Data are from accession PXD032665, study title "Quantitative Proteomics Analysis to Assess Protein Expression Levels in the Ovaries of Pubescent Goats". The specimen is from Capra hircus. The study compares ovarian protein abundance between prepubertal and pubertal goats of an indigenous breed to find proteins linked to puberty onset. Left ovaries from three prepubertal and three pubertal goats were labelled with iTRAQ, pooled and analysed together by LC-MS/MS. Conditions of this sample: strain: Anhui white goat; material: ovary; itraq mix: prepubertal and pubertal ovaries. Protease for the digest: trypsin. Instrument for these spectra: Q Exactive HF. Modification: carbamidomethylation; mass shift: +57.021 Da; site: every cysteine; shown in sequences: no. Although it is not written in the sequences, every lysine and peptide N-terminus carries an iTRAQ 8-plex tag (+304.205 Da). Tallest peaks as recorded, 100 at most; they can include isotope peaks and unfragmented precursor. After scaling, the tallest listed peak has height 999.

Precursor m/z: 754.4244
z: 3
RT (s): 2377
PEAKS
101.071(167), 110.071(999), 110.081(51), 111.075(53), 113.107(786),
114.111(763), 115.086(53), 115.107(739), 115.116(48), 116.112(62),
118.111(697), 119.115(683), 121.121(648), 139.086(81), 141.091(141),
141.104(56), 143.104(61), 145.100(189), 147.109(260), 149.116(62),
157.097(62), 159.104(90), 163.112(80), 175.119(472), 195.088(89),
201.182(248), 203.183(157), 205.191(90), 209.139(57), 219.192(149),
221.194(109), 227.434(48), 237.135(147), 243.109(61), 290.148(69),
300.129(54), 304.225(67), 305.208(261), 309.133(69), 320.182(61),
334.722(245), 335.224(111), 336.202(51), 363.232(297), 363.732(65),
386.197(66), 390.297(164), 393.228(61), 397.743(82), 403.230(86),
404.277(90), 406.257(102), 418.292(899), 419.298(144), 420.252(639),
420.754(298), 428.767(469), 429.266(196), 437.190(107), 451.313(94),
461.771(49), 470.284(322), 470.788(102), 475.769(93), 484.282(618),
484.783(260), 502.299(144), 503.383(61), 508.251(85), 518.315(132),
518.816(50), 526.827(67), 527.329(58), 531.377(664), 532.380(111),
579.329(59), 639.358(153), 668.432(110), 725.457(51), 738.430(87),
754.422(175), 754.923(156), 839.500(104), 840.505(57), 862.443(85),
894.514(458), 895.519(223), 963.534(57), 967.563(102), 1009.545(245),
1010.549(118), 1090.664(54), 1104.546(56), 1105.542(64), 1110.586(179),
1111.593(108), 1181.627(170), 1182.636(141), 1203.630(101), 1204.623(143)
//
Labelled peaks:
175.12,y1 +R
290.15,y2 +D
403.23,y3 +I
502.30,y4 +V
639.36,y5 +H
320.18,y5^2
738.43,y6 +V
894.51,y8 +GV
1009.55,y9 +N[Deamidated]
1110.59,y10 +T
1181.63,y11 +A
418.29,b1 +I
531.38,b2 +I
668.43,b3 +H
334.72,b3^2
725.46,b4 +G
363.23,b4^2
839.50,b5 +N
420.25,b5^2
967.56,b6 +Q
484.28,b6^2
386.20,y3-NH3
475.77,b6-NH3^2
390.30,a1
503.38,a2
754.42,precursor^3
157.10,internal-GV
195.09,internal-HG
209.14,internal-VH-CO
237.14,internal-VH
243.11,internal-NQ
300.13,internal-GNQ
336.20,internal-VVH
437.19,internal-HGNQ
101.07,immonium Q
110.07,immonium H
113.11,reporter ion
114.11,reporter ion
115.11,reporter ion
115.12,reporter ion
116.11,reporter ion
118.11,reporter ion
119.12,reporter ion
121.12,reporter ion
111.08,immonium H+i
335.22,b3^2+i
363.73,b4^2+i
419.30,b1+i
420.75,b5^2+i
484.78,b6^2+i
532.38,b2+i
840.51,b5+i
895.52,y8+i
1010.55,y9+i
1111.59,y10+i
1182.64,y11+i
Assignment: IIHGNQIATN[Deamidated]GVVHVIDR
Reliability: 99%
PTMs: deamidation on N10
Chemical formula: C92[13C]7H165N30[15N]O29
Precursor mass error: -3.6 ppm
Intensity explained: 74%